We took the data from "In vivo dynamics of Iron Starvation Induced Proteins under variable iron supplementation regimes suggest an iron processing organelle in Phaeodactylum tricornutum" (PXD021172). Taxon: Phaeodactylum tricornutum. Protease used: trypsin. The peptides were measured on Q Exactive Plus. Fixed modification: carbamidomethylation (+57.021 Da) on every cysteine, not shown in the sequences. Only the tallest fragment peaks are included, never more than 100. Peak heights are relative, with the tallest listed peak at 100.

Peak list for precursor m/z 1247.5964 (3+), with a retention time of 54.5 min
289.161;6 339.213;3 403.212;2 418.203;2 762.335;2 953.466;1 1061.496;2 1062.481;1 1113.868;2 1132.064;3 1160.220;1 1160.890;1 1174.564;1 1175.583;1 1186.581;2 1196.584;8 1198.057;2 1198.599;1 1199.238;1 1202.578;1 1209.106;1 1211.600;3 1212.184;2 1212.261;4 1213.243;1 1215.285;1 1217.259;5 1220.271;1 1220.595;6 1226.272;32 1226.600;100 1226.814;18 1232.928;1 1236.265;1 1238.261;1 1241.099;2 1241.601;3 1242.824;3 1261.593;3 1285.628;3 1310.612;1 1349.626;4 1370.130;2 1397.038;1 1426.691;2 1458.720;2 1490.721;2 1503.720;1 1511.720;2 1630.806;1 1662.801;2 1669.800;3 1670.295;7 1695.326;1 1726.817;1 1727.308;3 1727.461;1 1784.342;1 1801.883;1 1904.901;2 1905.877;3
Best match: M[Oxidation]VRPGYGLLACDESTGTVGTRLESIGLENTEENR (confidence 90%)
Modifications: oxidation on M1; Intensity explained: 22%; Bonds covered: 10 of 33; Observed mass: 3739.767 Da
Peak identities: 289.161 is y2; 418.203 is y3; 762.335 is y6; 1061.496 is y9; 1174.564 is y10; 1261.593 is y11; 1503.720 is y13; 1132.064 is y21 2+; 1196.584 is y22 2+; 1669.800 is y31 2+; 403.212 is b3; 1349.626 is b12; 1726.817 is b32 2+; 339.213 is b3-CH4SO; 1285.628 is b12-CH4SO; 1905.877 is b18-H2O; 1241.601 is precursor-H2O 3+; 1670.295 is y31 2+ iso1; 1727.308 is b32 2+ iso1